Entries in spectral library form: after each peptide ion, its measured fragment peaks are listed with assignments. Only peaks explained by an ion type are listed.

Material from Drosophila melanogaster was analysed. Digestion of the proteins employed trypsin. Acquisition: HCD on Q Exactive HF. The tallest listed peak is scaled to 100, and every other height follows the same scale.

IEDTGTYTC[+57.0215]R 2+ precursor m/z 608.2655
```
(84.0451 8.4) imm E-H2O
(86.0970 100.0) imm L/I
(175.1188 30.4) y_1
(215.1390 50.6) a_2
(243.1337 30.5) b_2
(436.1945 9.4) y_3
(599.2664 9.0) y_4
(700.3104 6.5) y_5
(757.3254 34.2) y_6
(858.3802 27.1) y_7
(973.3990 73.3) y_8
(1084.4318 7.5) y_9-H2O
(1102.4535 21.8) y_9
```
Confidence: 0.90

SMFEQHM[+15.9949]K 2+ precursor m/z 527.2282
```
(84.0451 13.3) imm E-H2O
(84.0814 42.4) imm K-NH3
(101.0712 12.8) imm Q
(102.0554 6.7) imm E
(104.0534 20.5) imm M
(110.0716 82.1) imm H
(120.0810 68.6) imm F
(129.1026 63.8) y_1-H2O
(130.0867 19.9) y_1-NH3
(147.1129 65.5) y_1
(191.0850 100.0) a_2
(219.0795 36.3) b_2
(277.1188 12.1) y_2-NH3
(294.1481 20.7) y_2
(386.1945 7.2) y_6-CH4SO++
(395.1689 6.4) internal EQH
(418.1927 17.9) y_6++
(431.2079 17.1) y_3
(495.2274 7.5) prec-CH4SO++
(542.2379 25.5) y_4-NH3
(624.3073 19.4) y_5-CH4SO
(688.3066 12.9) y_5
(771.3799 43.4) y_6-CH4SO
(835.3787 25.2) y_6
```
Confidence: 0.99

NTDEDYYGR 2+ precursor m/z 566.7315
```
(84.0452 12.1) imm E-H2O
(87.0560 40.0) a_1
(88.0399 43.6) imm D
(136.0763 45.8) imm Y
(175.1188 40.0) y_1
(188.1031 58.3) a_2
(216.0984 52.3) b_2
(232.1410 20.2) y_2
(378.1815 15.7) y_3-NH3
(395.2040 24.7) y_3
(558.2687 93.9) y_4
(673.2951 66.1) y_5
(784.3357 13.0) y_6-H2O
(802.3344 51.7) y_6
(917.3598 100.0) y_7
```
Confidence: 0.99

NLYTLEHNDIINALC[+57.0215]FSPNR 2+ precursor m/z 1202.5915
```
(175.1194 12.6) y_1
(200.1395 38.3) a_2
(228.1341 37.7) b_2
(252.1097 7.9) internal HN
(265.1176 8.9) internal YT
(367.1368 7.5) internal HND
(369.1870 14.7) y_3-NH3
(386.2153 33.4) y_3
(391.1969 35.5) b_3
(473.2469 29.8) y_4
(474.2369 32.9) b_4-H2O
(475.2239 11.8) b_4-NH3
(492.2455 24.4) b_4
(587.3199 14.0) b_5-H2O
(588.3083 6.0) b_5-NH3
(620.3190 21.9) y_5
(716.3663 8.5) b_6-H2O
(734.3707 13.4) b_6
(780.3457 50.6) y_6
(835.9079 25.9) y_14++
(843.4379 13.4) a_7
(854.4103 6.4) b_7-NH3
(871.4302 24.5) b_7
(893.4299 28.7) y_7
(900.4286 8.4) y_15++
(956.9709 7.8) y_16++
(964.4669 28.8) y_8
(985.4713 13.9) b_8
(1007.4963 14.3) y_17++
(1078.5116 70.0) y_9
(1083.4781 7.5) b_9-NH3
(1089.0264 15.5) y_18++
(1089.5201 22.9) y_18++ 13C
(1100.5046 32.8) b_9
(1191.5955 60.9) y_10
(1194.0840 57.4) prec-NH3++
(1196.5621 6.2) b_10-NH3
(1213.5852 21.1) b_10
(1304.6808 52.4) y_11
(1326.6683 16.9) b_11
(1419.7084 49.9) y_12
(1440.7083 11.8) b_12
(1511.7600 10.7) b_13
(1516.7352 12.4) y_13-NH3
(1533.7491 92.1) y_13
(1624.8268 9.1) b_14
(1653.7692 9.9) y_14-NH3
(1670.8080 100.0) y_14
(1781.8323 8.8) y_15-H2O
(1782.8405 14.0) y_15-H2O 13C
(1799.8584 54.7) y_15
(1912.9353 19.0) y_16
(2013.9675 17.2) y_17
```
Confidence: 0.99

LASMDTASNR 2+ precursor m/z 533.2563
```
(86.0971 100.0) imm L/I
(104.0529 4.9) imm M
(157.1337 38.4) a_2
(175.1197 16.3) y_1
(185.1292 34.6) b_2
(272.1613 8.9) b_3
(447.2300 8.0) y_4
(524.2513 32.8) prec-H2O++
(548.2818 31.4) y_5
(663.3079 43.5) y_6
(794.3493 8.6) y_7
(881.3782 47.3) y_8
(952.4141 5.7) y_9
```
Confidence: 0.99